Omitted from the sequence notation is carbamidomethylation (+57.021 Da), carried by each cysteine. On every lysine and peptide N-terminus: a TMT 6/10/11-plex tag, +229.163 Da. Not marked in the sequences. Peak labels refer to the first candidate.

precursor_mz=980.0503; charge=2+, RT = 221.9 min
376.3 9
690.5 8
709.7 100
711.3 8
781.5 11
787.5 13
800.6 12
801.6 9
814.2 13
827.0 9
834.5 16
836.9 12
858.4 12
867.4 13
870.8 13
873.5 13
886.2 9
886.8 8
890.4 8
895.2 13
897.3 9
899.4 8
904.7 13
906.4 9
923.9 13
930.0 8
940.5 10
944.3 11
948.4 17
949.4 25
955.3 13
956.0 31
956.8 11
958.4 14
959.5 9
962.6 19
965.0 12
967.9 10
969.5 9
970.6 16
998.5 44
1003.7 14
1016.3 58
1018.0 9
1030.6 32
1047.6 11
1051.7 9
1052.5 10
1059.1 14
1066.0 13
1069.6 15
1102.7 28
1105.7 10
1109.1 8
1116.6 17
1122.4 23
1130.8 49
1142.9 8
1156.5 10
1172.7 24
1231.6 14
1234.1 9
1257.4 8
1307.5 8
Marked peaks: 376.3 y(1); 781.5 y(6); 787.5 b(5); 1172.7 y(9)
Call: ITELTPFFGYAGGK [60%]
Precursor neutral mass: 1958.086 Da

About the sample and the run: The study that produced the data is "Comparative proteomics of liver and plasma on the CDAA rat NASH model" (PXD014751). Sample source (organism): Rattus norvegicus. Recorded for this sample: strain: Han Wistar (RjHan:WI); time: 12 weeks on diet; diet: CDAA and CSAA animals mixed in one TMT plex. Digestion protease: trypsin. Spectra were recorded on Orbitrap Fusion Lumos using CID fragmentation. Fragments were measured at unit resolution, so match them within 0.5 m/z.